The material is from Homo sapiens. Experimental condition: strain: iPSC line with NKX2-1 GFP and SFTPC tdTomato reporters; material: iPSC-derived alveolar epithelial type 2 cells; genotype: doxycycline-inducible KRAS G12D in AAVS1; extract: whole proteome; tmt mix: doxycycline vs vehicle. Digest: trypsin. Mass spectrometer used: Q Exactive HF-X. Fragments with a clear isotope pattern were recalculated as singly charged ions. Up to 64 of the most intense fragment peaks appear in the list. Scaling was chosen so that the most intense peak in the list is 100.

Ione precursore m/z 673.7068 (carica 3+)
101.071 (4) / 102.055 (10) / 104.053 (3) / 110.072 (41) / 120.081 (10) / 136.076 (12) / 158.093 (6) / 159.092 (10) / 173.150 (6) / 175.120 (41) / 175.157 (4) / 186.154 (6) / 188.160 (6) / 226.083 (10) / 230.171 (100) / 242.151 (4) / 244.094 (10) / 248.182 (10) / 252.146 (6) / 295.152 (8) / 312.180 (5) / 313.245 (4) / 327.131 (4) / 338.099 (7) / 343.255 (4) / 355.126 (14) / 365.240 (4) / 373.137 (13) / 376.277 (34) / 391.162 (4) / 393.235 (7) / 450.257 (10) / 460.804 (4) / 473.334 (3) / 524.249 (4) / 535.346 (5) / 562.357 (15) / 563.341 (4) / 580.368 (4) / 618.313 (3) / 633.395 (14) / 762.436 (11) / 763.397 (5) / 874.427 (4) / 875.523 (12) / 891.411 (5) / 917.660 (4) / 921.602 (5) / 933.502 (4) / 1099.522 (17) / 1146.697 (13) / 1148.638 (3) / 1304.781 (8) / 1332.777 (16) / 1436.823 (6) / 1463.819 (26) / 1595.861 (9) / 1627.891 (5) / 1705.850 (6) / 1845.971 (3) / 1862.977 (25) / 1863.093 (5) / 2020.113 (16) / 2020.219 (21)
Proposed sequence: [TMT6plex]-YGIK[TMT6plex]PEWMMIHR, probability 99%
Elemental formula: C88[13C]8H149N21[15N]2O20S2
Theoretical neutral mass: 2018.1000 Da
Cleavages seen: 9 of 11
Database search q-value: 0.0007
Precursor neutral mass: 2018.099 Da
Order not fixed by the main ion series: P5-E6, M9-I10
Annotated peaks: y1+ 175.120; y2+ 312.180; y8+ 1099.522; b1+ 393.235; b2+ 450.257; b3+ 563.341; b4++ 460.804; b6+ 1146.697; b7+ 1332.777; b8+ 1463.819; y1-NH3+ 158.093; y2-NH3+ 295.152; a1+ 365.240; a3+ 535.346; a7+ 1304.781; E immonium 102.055; M immonium 104.053; H immonium 110.072; Y immonium 136.076; W immonium 159.092; cleaved tag 230.171